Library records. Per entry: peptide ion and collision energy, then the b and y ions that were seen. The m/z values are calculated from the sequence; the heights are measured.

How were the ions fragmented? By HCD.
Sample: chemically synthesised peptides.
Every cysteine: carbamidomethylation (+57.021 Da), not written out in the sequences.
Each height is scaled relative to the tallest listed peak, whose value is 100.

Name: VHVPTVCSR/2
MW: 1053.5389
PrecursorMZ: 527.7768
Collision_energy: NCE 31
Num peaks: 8
175.119 2 y1
237.135 67 b2
336.203 38 b3
360.179 2 y6^2
478.243 3 y8^2
622.298 2 y5
719.350 100 y6
818.419 31 y7

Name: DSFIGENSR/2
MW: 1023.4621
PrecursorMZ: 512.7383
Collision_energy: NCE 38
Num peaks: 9
175.119 7 y1
203.066 7 b2
262.151 3 y2
350.135 2 b3
376.194 12 y3
505.237 6 y4
562.258 100 y5
675.342 43 y6
822.410 9 y7

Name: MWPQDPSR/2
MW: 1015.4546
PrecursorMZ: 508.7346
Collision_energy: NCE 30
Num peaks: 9
175.119 3 y1
318.127 16 b2
350.175 59 y6^2
359.204 33 y3
443.214 3 y7^2
474.231 8 y4
602.289 9 y5
699.342 100 y6
885.421 2 y7

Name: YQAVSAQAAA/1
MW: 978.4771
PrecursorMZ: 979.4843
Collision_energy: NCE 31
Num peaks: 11
161.092 5 y2
232.129 3 y3
292.129 77 b2
360.188 4 y4
363.166 100 b3
462.235 17 b4
549.267 6 b5
620.304 13 b6
748.362 10 b7
819.400 13 b8
890.437 4 b9

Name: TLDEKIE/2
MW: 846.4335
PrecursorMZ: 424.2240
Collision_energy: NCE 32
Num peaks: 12
148.060 18 y1
215.139 41 b2
261.145 13 y2
330.166 6 b3
373.700 4 y6^2
389.239 54 y3
459.209 3 b4
518.282 41 y4
587.304 3 b5
633.309 100 y5
700.388 4 b6
746.393 9 y6

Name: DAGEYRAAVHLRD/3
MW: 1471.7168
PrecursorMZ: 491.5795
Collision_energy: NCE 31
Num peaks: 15
187.071 14 b2
244.093 2 b3
270.648 9 y4^2
320.182 1 y5^2
403.230 6 y3
469.270 2 y8^2
540.289 9 y4
550.802 22 y9^2
615.323 9 y10^2
639.357 3 y5
643.834 100 y11^2
679.352 7 y12^2
781.432 1 y7
834.374 2 b8
933.442 2 b9

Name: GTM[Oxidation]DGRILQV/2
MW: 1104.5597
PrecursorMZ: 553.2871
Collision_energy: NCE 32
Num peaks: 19
118.086 22 y1
159.076 27 b2
246.145 32 y2
306.112 4 b3
317.634 6 b6^2
359.229 5 y3
374.176 13 b7^2
421.139 6 b4
430.718 7 b8^2
474.253 5 y8^2
494.748 5 b9^2
628.414 4 y5
634.261 33 b6
685.436 45 y6
747.345 41 b7
800.462 100 y7
860.429 94 b8
947.498 42 y8
988.488 21 b9

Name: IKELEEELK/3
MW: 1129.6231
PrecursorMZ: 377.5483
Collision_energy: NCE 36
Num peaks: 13
147.113 100 y1
186.118 1 b3^2
242.186 26 b2
260.197 80 y2
371.229 80 b3
389.239 14 y3
484.313 4 b4
518.282 24 y4
647.325 10 y5
742.398 3 b6
760.409 12 y6
871.441 8 b7
889.451 9 y7

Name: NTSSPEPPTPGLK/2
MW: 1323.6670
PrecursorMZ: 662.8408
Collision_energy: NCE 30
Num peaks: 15
147.113 6 y1
216.098 50 b2
303.130 4 b3
317.218 1 y3
355.216 16 y7^2
390.162 4 b4
414.271 28 y4
468.263 17 y9^2
511.779 4 y10^2
612.372 6 y6
709.424 100 y7
838.467 5 y8
935.520 83 y9
1022.552 26 y10
1109.584 28 y11

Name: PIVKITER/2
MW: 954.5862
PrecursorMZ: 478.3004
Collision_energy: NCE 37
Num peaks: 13
175.119 31 y1
211.144 52 b2
304.162 3 y2
310.213 6 b3
323.698 7 y5^2
373.232 4 y6^2
405.209 14 y3
429.774 3 y7^2
438.307 1 b4
518.293 39 y4
646.388 63 y5
745.457 100 y6
858.541 21 y7

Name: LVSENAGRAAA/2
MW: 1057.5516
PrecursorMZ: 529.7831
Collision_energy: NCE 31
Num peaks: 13
161.092 4 y2
213.160 31 b2
300.192 4 b3
414.222 2 b8^2
423.707 2 y9^2
445.252 12 y5
449.741 3 b9^2
485.259 3 b10^2
516.289 10 y6
630.332 23 y7
759.374 10 y8
846.406 100 y9
945.475 7 y10